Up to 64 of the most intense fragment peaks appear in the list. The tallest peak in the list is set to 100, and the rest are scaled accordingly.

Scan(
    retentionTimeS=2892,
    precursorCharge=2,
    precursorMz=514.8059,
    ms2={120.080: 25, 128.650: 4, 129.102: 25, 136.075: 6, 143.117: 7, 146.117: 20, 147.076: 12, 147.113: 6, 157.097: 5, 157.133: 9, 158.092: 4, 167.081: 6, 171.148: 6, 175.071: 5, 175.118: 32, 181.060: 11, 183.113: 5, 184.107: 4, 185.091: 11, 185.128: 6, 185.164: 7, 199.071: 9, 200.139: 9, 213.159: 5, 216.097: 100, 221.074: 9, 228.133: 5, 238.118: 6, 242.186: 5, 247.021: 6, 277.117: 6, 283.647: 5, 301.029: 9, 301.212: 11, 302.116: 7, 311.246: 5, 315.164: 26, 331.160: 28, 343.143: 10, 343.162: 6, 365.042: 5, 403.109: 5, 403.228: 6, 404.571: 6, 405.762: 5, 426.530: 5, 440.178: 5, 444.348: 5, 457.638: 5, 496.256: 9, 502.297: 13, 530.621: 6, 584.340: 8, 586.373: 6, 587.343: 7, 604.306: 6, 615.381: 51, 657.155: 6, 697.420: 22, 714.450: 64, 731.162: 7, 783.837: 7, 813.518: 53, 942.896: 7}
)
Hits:
#1 SQVVLVIDR [probable, 90%]
Explained intensity: 51% | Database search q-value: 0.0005 | From protein: VWA domain-containing protein (THSYN_30880, A0A2K8UIE6) | Protein positions: 385-393 | Organism: Candidatus Thiodictyon | Neutral mass: 1027.597 Da | Order not shown by the fragments: S1-Q2, I7-D8
What each peak is: y1-17 = 158.09, y1 = 175.12, int. VL-28 = 185.16, b2-17 = 199.07, int. QV-28 = 200.14, int. VL = 213.16, b2 = 216.10, int. QV = 228.13, b3 = 315.16, y3 = 403.23, y4 = 502.30, y5 = 615.38, y6-17 = 697.42, y6 = 714.45, y7 = 813.52

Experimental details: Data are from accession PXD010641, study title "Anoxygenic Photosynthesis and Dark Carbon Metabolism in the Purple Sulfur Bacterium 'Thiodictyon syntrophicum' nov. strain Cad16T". Origin (species): Candidatus Thiodictyon syntrophicum str. Cad16. Experimental condition: strain: Cad16T; genome: GCA_002813775.1; material: cells from in situ dialysis bag culture; medium: autotrophic Pfennig's medium II; setting: Lake Cadagno chemocline, in situ. Protease for the digest: trypsin. Fragment spectra were generated by HCD and measured on Q Exactive.